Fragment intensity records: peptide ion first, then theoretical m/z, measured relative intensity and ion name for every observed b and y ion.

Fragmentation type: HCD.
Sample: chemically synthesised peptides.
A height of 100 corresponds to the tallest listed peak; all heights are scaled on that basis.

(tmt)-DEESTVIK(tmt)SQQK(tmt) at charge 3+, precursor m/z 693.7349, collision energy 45
345.197 <78> b1
376.276 <57> y1
474.240 <53> b2
504.334 <36> y2
538.845 <8> y5 2+
595.387 <6> y6 2+
603.282 <57> b3
632.393 <20> y3
644.921 <3> y7 2+
680.890 <12> b8 2+
690.314 <51> b4
695.445 <2> y8 2+
719.425 <64> y4
724.406 <4> b9 2+
738.961 <4> y9 2+
788.435 <5> b10 2+
791.362 <100> b5
803.482 <3> y10 2+
852.464 <3> b11 2+
868.004 <2> y11 2+
890.430 <73> b6
1003.515 <41> b7
1076.683 <11> y5
1189.767 <6> y6
1360.772 <1> b8

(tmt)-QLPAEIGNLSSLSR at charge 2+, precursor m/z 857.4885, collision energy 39
175.119 <13> y1
262.151 <2> y2
358.229 <100> b1
375.235 <2> y3
462.267 <3> y4
471.313 <40> b2
549.299 <3> y5
568.366 <1> b3
622.336 <1> y12 2+
639.403 <5> b4
662.383 <2> y6
768.445 <16> b5
776.426 <2> y7
833.448 <7> y8
881.529 <4> b6
938.551 <3> b7
946.532 <11> y9
1052.594 <4> b8
1075.574 <3> y10
1146.611 <3> y11
1243.664 <32> y12
1356.748 <6> y13

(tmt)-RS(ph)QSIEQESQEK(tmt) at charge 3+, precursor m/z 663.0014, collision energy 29
193.639 <3> b1 2+
277.138 <8> b2 2+
360.708 <4> y4 2+
376.276 <50> y1
384.684 <16> b4 2+
441.226 <14> b5 2+
489.259 <7> y6 2+
505.318 <52> y2
505.747 <82> b6 2+
569.776 <61> b7 2+
633.377 <32> y3
634.298 <100> b8 2+
677.814 <17> b9 2+
717.867 <4> y10 2+
720.409 <82> y4
741.843 <11> b10 2+
806.364 <15> b11 2+
849.452 <32> y5
977.510 <22> y6
1010.487 <5> b6
1106.553 <20> y7
1219.637 <8> y8
1306.669 <3> y9

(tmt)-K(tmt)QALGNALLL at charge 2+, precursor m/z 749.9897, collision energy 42
245.186 <4> y2
478.818 <22> b5 2+
535.840 <100> b6 2+
571.358 <34> b7 2+
587.428 <4> b1
627.900 <3> b8 2+
715.487 <3> b2
786.524 <2> b3
899.608 <1> b4
956.629 <2> b5
1070.672 <4> b6
1141.709 <2> b7

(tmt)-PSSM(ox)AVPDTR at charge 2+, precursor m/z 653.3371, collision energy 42
175.119 <13> y1
276.167 <100> y2
414.255 <5> b2
488.246 <4> y4
501.287 <5> b3
587.315 <1> y5
648.322 <2> b4
658.352 <2> y6
719.360 <3> b5
818.428 <2> b6
1030.508 <1> b8

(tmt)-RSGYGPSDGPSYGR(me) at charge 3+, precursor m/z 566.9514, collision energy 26
189.135 <2> y1
297.156 <2> y5 2+
325.666 <1> y6 2+
375.708 <4> b5 2+
424.235 <2> b6 2+
467.751 <2> b7 2+
475.222 <4> y9 2+
496.251 <2> y4
503.733 <2> y10 2+
525.264 <100> b8 2+
553.775 <8> b9 2+
593.304 <6> y5
645.817 <3> b11 2+
650.326 <44> y6
727.349 <3> b12 2+
755.860 <7> b13 2+
765.353 <5> y7
852.385 <2> y8
949.437 <2> y9

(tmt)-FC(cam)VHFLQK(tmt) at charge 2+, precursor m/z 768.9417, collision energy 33
376.276 <74> y1
377.239 <55> b1
387.202 <14> b4 2+
451.276 <10> y5 2+
460.736 <8> b5 2+
504.334 <68> y2
537.269 <100> b2
580.826 <13> y7 2+
581.307 <7> b7 2+
617.418 <83> y3
636.338 <79> b3
764.487 <94> y4
773.397 <98> b4
901.546 <80> y5
920.465 <50> b5
1000.614 <17> y6
1033.549 <31> b6
1160.645 <22> y7
1161.608 <27> b7

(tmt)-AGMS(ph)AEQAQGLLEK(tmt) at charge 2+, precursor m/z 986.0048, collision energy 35
301.207 <34> b1
358.229 <32> b2
376.276 <100> y1
489.269 <29> b3
505.318 <50> y2
618.402 <35> y3
731.486 <12> y4
788.508 <46> y5
856.347 <5> b6
916.567 <21> y6
984.406 <5> b7
987.604 <24> y7
1055.443 <3> b8
1115.662 <15> y8
1244.705 <6> y9
1315.742 <9> y10

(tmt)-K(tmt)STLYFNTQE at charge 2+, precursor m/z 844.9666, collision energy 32
148.060 <2> y1
276.119 <11> y2
377.167 <8> y3
491.210 <3> y4
526.331 <78> b5 2+
587.428 <14> b1
599.865 <56> b6 2+
638.278 <1> y5
656.887 <100> b7 2+
674.460 <6> b2
707.411 <46> b8 2+
771.440 <20> b9 2+
775.508 <14> b3
888.592 <25> b4
1051.655 <31> b5
1198.724 <13> b6
1312.767 <13> b7
1413.814 <3> b8